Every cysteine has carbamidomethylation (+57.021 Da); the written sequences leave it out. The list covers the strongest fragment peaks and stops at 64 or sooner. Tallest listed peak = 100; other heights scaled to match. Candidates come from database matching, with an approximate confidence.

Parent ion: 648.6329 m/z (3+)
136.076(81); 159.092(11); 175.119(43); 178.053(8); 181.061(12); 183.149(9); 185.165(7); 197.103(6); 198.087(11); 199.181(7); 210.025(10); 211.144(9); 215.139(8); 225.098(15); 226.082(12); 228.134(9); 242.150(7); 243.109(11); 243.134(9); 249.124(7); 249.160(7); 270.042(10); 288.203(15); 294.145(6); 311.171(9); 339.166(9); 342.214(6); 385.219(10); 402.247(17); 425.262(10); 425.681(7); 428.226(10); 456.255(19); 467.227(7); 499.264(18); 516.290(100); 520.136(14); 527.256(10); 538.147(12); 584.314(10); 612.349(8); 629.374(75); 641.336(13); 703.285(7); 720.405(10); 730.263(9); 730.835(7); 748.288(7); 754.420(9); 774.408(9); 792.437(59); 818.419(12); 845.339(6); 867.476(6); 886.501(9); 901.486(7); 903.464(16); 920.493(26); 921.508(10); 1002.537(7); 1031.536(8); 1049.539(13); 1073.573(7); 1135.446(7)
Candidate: QNLEPLFEQYINNLR and an iron(III) ion in place of three protons (+52.911 Da), position not fixed by the fragments [fairly high]
Measured neutral mass: 1942.877 Da
Peak annotations: imm. Y = 136.076 | y1 = 175.119 | PL-CO internal = 183.149 | PL internal = 211.144 | b2-H2O = 225.098 | b2-NH3 = 226.082 | NL internal = 228.134 | b2 = 243.109 | y2 = 288.203 | b3-NH3 = 339.166 | y3-NH3 = 385.219 | y3 = 402.247 | y4-NH3 = 499.264 | y4 = 516.290 | b4-H2O = 520.136 | b4 = 538.147 | y5-NH3 = 612.349 | y5 = 629.374 | b6 = 748.288 | y6 = 792.437 | y7-NH3 = 903.464 | y7 = 920.493 | y8-H2O = 1031.536 | y8 = 1049.539

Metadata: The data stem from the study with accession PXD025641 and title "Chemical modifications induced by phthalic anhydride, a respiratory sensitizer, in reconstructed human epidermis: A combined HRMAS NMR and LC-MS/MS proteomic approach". Sample organism: Homo sapiens. The protease here was trypsin. The measurements were made on Q Exactive HF.